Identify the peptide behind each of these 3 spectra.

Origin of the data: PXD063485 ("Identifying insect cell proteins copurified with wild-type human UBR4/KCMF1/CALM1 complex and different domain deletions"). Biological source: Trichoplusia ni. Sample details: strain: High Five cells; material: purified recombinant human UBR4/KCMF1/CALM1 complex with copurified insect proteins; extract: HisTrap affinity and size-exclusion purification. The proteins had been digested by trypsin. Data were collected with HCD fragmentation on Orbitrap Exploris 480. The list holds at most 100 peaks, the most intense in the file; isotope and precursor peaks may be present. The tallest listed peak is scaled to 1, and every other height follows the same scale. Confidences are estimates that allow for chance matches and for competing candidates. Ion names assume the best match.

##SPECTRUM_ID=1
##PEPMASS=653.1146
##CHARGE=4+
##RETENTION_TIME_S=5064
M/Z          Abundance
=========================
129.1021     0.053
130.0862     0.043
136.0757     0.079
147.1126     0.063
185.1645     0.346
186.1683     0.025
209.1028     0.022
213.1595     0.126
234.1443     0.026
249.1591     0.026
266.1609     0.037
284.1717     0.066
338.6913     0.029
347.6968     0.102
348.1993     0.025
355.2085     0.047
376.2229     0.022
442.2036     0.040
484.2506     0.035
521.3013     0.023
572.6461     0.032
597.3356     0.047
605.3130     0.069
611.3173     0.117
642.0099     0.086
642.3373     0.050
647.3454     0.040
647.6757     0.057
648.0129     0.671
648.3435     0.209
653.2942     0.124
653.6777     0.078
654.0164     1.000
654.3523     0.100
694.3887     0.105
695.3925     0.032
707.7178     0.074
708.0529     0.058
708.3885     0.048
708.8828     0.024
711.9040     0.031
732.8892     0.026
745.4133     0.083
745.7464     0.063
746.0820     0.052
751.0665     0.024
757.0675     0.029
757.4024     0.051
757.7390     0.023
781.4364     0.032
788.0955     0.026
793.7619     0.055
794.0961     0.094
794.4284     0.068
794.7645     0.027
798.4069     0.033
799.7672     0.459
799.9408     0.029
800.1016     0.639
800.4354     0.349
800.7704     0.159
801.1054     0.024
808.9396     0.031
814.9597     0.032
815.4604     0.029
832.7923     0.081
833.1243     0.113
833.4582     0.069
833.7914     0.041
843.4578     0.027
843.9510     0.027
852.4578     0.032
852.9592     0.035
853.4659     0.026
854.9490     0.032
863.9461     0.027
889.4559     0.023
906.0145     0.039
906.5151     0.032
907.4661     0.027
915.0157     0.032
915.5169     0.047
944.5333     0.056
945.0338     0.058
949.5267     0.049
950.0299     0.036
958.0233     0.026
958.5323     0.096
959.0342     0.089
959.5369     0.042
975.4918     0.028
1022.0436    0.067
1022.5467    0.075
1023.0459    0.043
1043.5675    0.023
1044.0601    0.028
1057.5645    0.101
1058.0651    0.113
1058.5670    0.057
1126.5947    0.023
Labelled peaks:
ion	m/z
y21+++ isotope	800.1016
y21+++	799.7672
y21+++ 2nd isotope	800.4354
a2	185.1645
y21+++ 3rd isotope	800.7704
b2	213.1595
y22+++ isotope	833.1243
y6	694.3887
y6++	347.6968
b17++	958.5323
b17++ isotope	959.0342
y20+++	745.4133
y22+++	832.7923
immonium Y	136.0757
y19+++	707.7178
y22+++ 2nd isotope	833.4582
y2	284.1717
y1	147.1126
y20+++ isotope	745.7464
y19+++ isotope	708.0529
y1-H2O	129.1021
y20+++ 2nd isotope	746.0820
b17-H2O++	949.5267
y19+++ 2nd isotope	708.3885
b16++ isotope	915.5169
y3	355.2085
y5	597.3356
y1-NH3	130.0862
b17++ 2nd isotope	959.5369
y22+++ 3rd isotope	833.7914
b16-H2O++	906.0145
y2-H2O	266.1609
b17-H2O++ isotope	950.0299
y4	484.2506
b14++	814.9597
b16++	915.0157
b16-H2O++ isotope	906.5151
y6 isotope	695.3925
y13++	711.9040
y6-H2O++	338.6913
b14++ isotope	815.4604
a2 isotope	186.1683
y6++ isotope	348.1993
b3	376.2229
internal-AH	209.1028
Putative IDs: {"LVYILNRDAEARLTISSPLEAHK": 0.99}
Modified residues: none
Molecular formula: C116H193N33O35
Share of listed intensity explained: 49%
Bond coverage: 13 of 22
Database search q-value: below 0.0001
Taxon: Trichoplusia ni
Observed mass: 2608.429 Da
Order taken from the database: L5-E10, A11-T14, I15-S16

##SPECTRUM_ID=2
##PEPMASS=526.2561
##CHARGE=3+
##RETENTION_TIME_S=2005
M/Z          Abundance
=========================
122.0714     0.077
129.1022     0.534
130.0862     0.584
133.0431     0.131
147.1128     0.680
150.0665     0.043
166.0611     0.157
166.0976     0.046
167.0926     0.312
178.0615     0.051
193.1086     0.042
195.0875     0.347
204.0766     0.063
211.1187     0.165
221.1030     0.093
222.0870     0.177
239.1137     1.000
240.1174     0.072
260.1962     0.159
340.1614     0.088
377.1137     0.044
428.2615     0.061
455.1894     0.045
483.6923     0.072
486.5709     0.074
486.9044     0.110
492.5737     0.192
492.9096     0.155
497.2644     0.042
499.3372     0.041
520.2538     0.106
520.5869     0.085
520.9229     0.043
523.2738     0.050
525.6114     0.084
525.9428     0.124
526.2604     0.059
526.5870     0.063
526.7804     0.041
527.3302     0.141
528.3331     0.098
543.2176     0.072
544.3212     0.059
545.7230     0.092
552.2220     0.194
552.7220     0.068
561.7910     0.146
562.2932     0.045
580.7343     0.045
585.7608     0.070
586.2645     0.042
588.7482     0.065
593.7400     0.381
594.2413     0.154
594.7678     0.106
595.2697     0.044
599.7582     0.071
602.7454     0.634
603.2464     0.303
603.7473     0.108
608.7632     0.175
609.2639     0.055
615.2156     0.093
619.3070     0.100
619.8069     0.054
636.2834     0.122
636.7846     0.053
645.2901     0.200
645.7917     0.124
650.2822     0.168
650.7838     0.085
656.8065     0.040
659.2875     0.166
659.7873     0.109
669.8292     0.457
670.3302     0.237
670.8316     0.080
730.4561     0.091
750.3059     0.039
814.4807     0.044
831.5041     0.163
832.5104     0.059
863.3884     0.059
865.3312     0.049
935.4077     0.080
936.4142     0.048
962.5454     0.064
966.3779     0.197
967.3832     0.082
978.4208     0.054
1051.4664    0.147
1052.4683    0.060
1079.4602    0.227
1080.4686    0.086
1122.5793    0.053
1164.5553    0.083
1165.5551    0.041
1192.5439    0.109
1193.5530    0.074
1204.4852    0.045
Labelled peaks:
ion	m/z
b2	239.1137
y1	147.1128
b10++	602.7454
y1-NH3	130.0862
y1-H2O	129.1022
y11++	669.8292
b10-H2O++	593.7400
b10++ isotope	603.2464
y11++ isotope	670.3302
y12+++	492.5737
b11-H2O++	650.2822
b11++	659.2875
a2	211.1187
y7	831.5041
y2	260.1962
y12+++ isotope	492.9096
b10-H2O++ isotope	594.2413
y9++	561.7910
immonium C(cam)	133.0431
b11++ isotope	659.7873
b10++ 2nd isotope	603.7473
p-H2O+++	520.2538
y10++	619.3070
b5	615.2156
b2-H2O	221.1030
b9++	545.7230
y6	730.4561
b3	340.1614
p-H2O+++ isotope	520.5869
b11-H2O++ isotope	650.7838
y11++ 2nd isotope	670.8316
b2 isotope	240.1174
y8	962.5454
p+++	526.2604
y7 isotope	832.5104
y10++ isotope	619.8069
y9	1122.5793
b4	455.1894
y9++ isotope	562.2932
b10	1204.4852
y7-NH3	814.4807
internal-TDC[+57.0215]	377.1137
p-H2O+++ 2nd isotope	520.9229
Putative IDs: {"THTDC[+57.0215]MTSRNIIK": 0.99}
Modified residues: carbamidomethylation on C5
Molecular formula: C63H109N21O22S2
Share of listed intensity explained: 60%
Bond coverage: 11 of 12
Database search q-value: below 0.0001
Taxon: Trichoplusia ni
Observed mass: 1575.746 Da
Order taken from the database: S8-R9

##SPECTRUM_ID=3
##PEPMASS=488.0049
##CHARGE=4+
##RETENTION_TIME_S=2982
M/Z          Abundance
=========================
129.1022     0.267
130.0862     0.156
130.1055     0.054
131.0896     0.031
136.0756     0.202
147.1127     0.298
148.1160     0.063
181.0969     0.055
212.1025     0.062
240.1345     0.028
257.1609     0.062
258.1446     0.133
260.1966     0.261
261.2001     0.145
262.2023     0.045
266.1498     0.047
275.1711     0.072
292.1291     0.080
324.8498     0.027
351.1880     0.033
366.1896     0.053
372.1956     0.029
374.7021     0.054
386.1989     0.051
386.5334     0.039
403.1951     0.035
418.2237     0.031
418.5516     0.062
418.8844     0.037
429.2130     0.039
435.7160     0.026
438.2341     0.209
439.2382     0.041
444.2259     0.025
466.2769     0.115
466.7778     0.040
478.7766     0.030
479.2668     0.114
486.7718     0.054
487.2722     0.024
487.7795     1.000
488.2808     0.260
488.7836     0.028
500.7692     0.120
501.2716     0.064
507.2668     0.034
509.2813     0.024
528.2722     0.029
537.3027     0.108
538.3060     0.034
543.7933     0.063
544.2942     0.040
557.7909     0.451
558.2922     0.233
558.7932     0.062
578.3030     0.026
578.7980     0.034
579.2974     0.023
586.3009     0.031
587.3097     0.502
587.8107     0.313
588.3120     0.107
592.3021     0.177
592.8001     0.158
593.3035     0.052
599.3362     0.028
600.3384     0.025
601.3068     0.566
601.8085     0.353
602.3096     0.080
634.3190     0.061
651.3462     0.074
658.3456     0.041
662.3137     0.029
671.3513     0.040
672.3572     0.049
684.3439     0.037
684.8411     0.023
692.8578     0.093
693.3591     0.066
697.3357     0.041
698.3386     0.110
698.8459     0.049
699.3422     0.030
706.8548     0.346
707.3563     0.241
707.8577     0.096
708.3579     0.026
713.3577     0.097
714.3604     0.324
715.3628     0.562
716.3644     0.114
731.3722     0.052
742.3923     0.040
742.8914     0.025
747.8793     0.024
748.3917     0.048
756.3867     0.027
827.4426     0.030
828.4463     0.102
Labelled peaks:
ion	m/z
b10++	601.3068
b9++	557.7909
b10++ isotope	601.8085
b12++	706.8548
y1	147.1127
y1-H2O	129.1022
b12++ isotope	707.3563
b9++ isotope	558.2922
y3	438.2341
immonium Y	136.0756
b10-H2O++	592.3021
b10-H2O++ isotope	592.8001
y1-NH3	130.0862
y2-NH3	258.1446
b8++	500.7692
b12-NH3++	698.3386
y4	537.3027
b12++ 2nd isotope	707.8577
internal-YQ	292.1291
b10++ 2nd isotope	602.3096
y5	651.3462
y2	275.1711
b8++ isotope	501.2716
y1 isotope	148.1160
y2-H2O	257.1609
b9++ 2nd isotope	558.7932
internal-PN	212.1025
y5-NH3	634.3190
y6++	374.7021
y1-H2O isotope	130.1055
y6-NH3++	366.1896
b10-H2O++ 2nd isotope	593.3035
y6-NH3	731.3722
b12-NH3++ isotope	698.8459
y6	748.3917
y3 isotope	439.2382
b6-NH3	684.3439
y4 isotope	538.3060
b6++	351.1880
y1-NH3 isotope	131.0896
b12-NH3++ 2nd isotope	699.3422
b9+++	372.1956
b13++	756.3867
b7-NH3++	435.7160
b12++ 3rd isotope	708.3579
internal-RTRW	600.3384
b13-NH3++	747.8793
Putative IDs: {"TGERTRWLNSPNVYQK": 0.99}
Modified residues: none
Molecular formula: C85H133N27O26
Share of listed intensity explained: 50%
Bond coverage: 9 of 15
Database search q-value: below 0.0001
Taxon: Trichoplusia ni
Observed mass: 1947.990 Da
Order taken from the database: T1-R6, W7-L8